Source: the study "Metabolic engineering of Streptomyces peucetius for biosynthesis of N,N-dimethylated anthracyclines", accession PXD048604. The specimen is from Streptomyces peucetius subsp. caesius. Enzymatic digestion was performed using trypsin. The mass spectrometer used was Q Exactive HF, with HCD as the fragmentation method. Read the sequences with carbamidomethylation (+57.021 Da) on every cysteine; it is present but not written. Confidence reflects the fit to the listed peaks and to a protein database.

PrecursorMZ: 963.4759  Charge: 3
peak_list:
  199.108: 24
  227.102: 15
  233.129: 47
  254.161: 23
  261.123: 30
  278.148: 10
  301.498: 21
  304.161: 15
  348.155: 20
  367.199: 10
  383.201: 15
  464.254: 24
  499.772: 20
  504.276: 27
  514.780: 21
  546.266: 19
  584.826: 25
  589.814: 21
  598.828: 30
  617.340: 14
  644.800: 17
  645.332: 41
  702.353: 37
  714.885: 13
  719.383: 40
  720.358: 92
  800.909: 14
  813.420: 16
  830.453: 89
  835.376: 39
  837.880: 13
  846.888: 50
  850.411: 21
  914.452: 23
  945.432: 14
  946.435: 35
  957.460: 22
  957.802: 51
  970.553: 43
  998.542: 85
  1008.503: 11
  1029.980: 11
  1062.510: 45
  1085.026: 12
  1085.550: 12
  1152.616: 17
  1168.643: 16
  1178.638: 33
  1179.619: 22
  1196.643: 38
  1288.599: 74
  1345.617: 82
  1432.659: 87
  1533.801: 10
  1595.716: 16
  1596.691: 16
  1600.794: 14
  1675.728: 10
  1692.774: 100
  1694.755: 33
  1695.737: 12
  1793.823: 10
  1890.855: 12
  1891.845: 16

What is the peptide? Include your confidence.
1. RPEYVGKPAPTPYSGPEVQDSETVER: 0.99

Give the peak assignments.
1692.774 is y15; 720.358 is y6; 830.453 is b7; 1432.659 is y13; 998.542 is b9; 1345.617 is y12; 1288.599 is y11; 957.802 is precursor-NH3+++; 846.888 is y15++; 233.129 is int PY-CO; 1062.510 is y9; 645.332 is b5; 835.376 is y7; 1196.643 is b11; 702.353 is b6; 1178.638 is b11-H2O; 261.123 is int PY; 598.828 is b11++; 504.276 is y4; 464.254 is b8++; 199.108 is int PT; 254.161 is b2; 1179.619 is b11-NH3; 957.460 is precursor-H2O+++; 589.814 is b11-H2O++; 348.155 is int PYS; 499.772 is b9++; 546.266 is b4; 644.800 is y11++; 1168.643 is a11; 813.420 is b7-NH3; 1595.716 is y14; 1891.845 is y17 M+1; 227.102 is int PE; 304.161 is y2; 383.201 is b3; 617.340 is a5; 800.909 is b15++; 1600.794 is b15; 945.432 is y8-H2O; 837.880 is y15-H2O++; 1890.855 is y17; 1085.026 is b20++; 1029.980 is y19++; 1675.728 is y15-NH3; 1793.823 is y16; 367.199 is int PAPT

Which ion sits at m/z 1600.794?
The peak at m/z 1600.794 is assigned to b15, which represents the first 15 residues (RPEYVGKPAPTPYSG), charge 1+.

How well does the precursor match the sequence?
The computed m/z is 963.4735; the error is therefore +2.4 ppm.